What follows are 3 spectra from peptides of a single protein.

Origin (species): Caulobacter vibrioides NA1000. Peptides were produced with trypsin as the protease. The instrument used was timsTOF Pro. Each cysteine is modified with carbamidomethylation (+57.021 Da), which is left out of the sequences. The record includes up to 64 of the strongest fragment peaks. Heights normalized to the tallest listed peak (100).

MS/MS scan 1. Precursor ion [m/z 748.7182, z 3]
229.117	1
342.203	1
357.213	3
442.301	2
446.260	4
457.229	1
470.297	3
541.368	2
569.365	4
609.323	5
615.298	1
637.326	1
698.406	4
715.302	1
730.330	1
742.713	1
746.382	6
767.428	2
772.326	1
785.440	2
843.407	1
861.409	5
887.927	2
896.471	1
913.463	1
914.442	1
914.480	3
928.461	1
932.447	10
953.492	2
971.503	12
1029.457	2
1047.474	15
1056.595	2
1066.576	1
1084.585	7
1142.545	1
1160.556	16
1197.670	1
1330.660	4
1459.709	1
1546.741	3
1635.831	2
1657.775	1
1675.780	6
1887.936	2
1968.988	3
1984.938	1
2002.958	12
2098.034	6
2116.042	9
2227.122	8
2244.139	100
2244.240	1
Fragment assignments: y4 446.260; y5 609.323; y6 746.382; y7 861.409; y8 932.447; y9 1047.474; y10 1160.556; y11(2+) 637.326; y12 1330.660; y13 1459.709; y14 1546.741; y15 1675.780; y16(2+) 887.927; y17 1887.936; y18 2002.958; y19 2116.042; b3 357.213; b4 470.297; b5 569.365; b6 698.406; b7 785.440; b8 914.480; b9 971.503; b10 1084.585; b11 1197.670; b15 1635.831; b17(2+) 928.461; b18 1968.988; b19 2098.034; y8-H2O 914.442; y9-H2O 1029.457; y10-H2O 1142.545; y15-H2O 1657.775; y18-H2O 1984.938; b7-H2O 767.428; b8-H2O 896.471; b9-H2O 953.492; b10-H2O 1066.576; a4 442.301; a5 541.368; a10 1056.595; prec-H2O(3+) 742.713; prec 2244.139; int. ID 229.117; int. IDL 342.203; int. DLVE 457.229
Ranked matches:
#1 KIDLVESEGILDADHYGLEK (confidence 0.99)

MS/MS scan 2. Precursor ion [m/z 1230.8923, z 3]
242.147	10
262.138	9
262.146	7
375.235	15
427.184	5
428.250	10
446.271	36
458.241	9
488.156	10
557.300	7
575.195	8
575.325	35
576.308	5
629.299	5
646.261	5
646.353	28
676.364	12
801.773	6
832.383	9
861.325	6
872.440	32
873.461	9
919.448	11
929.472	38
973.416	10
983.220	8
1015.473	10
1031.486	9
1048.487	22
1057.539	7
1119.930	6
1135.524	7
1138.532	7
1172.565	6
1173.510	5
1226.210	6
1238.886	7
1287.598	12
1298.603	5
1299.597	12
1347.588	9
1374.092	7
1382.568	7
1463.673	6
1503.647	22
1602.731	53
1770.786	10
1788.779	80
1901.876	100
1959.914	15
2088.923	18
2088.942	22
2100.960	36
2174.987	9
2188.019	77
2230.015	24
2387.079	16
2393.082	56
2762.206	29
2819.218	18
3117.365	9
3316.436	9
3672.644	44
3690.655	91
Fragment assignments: y2 262.146; y3 375.235; y4 446.271; y6 646.353; y8 872.440; y9 929.472; y11 1057.539; y12 1172.565; y13 1287.598; y15 1503.647; y16 1602.731; y18 1788.779; y19 1901.876; y20(2+) 1015.473; y21 2100.960; y22 2230.015; y23 2393.082; b3 242.147; b5 428.250; b6 575.325; b7 676.364; b9 919.448; b10 1048.487; b11 1135.524; b12 1298.603; b18 1959.914; b19 2088.942; b20 2188.019; b26 2762.206; b27 2819.218; b32 3316.436; y18-H2O 1770.786; b6-H2O 557.300; b10-NH3 1031.486; b22-NH3 2387.079; prec 3690.655; int. PEAE 427.184
Ranked matches:
#1 AAVVSFTDQESYYEAQIGEVSEDDGAGPEAEALSR (confidence 0.99)

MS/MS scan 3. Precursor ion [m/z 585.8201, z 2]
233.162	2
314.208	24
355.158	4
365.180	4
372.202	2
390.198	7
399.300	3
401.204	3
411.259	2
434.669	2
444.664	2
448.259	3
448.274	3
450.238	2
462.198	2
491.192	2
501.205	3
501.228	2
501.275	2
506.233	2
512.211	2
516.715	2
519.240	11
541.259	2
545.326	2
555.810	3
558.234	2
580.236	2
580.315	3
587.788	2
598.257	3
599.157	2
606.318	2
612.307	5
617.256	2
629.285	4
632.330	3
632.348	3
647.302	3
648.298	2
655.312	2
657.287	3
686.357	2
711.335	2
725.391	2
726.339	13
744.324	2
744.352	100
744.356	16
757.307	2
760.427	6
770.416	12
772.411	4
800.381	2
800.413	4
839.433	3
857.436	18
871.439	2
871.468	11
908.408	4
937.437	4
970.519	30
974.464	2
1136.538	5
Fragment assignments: y3 390.198; y4 519.240; y5 647.302; y6 744.352; y7 857.436; y8 970.519; b3 314.208; y4-H2O 501.228; y5-H2O 629.285; y6-H2O 726.339; y7-H2O 839.433; int. PQE 355.158
Ranked matches:
#1 TVLIPQENEK (confidence 0.99)

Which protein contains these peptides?
Lon protease (lon, B8GX12).

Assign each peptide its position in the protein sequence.
AAVVSFTDQESYYEAQIGEVSEDDGAGPEAEALSR (94-128), KIDLVESEGILDADHYGLEK (306-325), TVLIPQENEK (728-737).

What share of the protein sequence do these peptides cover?
The covered part amounts to 65 of 799 residues (8%).